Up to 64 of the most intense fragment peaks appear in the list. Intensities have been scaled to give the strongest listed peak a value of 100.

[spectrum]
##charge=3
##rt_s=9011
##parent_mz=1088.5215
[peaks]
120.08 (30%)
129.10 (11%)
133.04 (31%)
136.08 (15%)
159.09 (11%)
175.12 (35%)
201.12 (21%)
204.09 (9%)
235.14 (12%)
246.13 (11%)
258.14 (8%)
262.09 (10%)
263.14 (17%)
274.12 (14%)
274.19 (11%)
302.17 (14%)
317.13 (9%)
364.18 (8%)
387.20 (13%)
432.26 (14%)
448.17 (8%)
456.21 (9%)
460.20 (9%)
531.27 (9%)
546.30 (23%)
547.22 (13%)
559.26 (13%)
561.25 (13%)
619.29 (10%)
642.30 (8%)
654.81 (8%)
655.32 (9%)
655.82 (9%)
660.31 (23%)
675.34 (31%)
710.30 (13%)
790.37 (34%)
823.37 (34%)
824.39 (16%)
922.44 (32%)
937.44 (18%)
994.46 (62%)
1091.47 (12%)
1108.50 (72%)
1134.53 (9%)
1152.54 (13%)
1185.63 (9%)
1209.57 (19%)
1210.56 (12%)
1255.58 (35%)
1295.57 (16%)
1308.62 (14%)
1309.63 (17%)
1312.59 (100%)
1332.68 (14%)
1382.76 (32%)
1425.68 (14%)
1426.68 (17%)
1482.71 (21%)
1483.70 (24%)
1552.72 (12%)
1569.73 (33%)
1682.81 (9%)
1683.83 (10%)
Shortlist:
* YVTC[Carbamidomethyl]WLVTEGVC[Carbamidomethyl]ILSGLGFNGFDENGTVR 99%
Modifications: carbamidomethylation on C4 and carbamidomethylation on C12
Molecular formula: C145H219N37O45S2
Calculated mass: 3262.5427 Da
Matched intensity: 78%
Backbone bonds with an ion: 23 of 28
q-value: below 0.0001
Protein's organism: Mus musculus
Peaks accounted for: 120.08 [immonium F]; 133.04 [immonium C(cam)]; 136.08 [immonium Y]; 159.09 [immonium W]; 175.12 [y1]; 201.12 [internal VT]; 235.14 [a2]; 246.13 [internal C[Carbamidomethyl]I-CO]; 258.14 [internal LSG]; 262.09 [internal TC[Carbamidomethyl]]; 263.14 [b2]; 274.12 [internal C[Carbamidomethyl]I]; 274.19 [y2]; 317.13 [internal GVC[Carbamidomethyl]]; 364.18 [b3]; 432.26 [y4]; 448.17 [internal TC[Carbamidomethyl]W]; 460.20 [internal C[Carbamidomethyl]WL]; 546.30 [y5]; 561.25 [internal TC[Carbamidomethyl]WL]; 619.29 [y11-H2O(2+)]; 675.34 [y6]; 710.30 [b5]; 790.37 [y7]; 823.37 [b6]; 922.44 [b7]; 937.44 [y8]; 994.46 [y9]; 1091.47 [y10-NH3]; 1108.50 [y10]; 1134.53 [b9-H2O]; 1152.54 [b9]; 1209.57 [b10]; 1255.58 [y11]; 1295.57 [y12-NH3]; 1308.62 [b11]; 1309.63 [b11 13C]; 1312.59 [y12]; 1425.68 [y13]; 1426.68 [y13 13C]; 1482.71 [y14]; 1552.72 [y15-NH3]; 1569.73 [y15]; 1682.81 [y16]

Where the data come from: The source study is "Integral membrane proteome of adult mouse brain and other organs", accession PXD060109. The biological source of the sample is Mus musculus. Membrane preparations extracted with 100 mM Na2CO3 pH 11, pellets solubilized in ComplexioLyte91, short SDS-PAGE, in-gel tryptic digestion; nanoLC C18 reversed-phase, LTQ Orbitrap XL (also Q Exactive HF-X), label-free quantification. Conditions of this sample: genotype: wild type; material: intestine; extract: integral membrane fraction (carbonate-extracted); time: adult. The protease used was trypsin.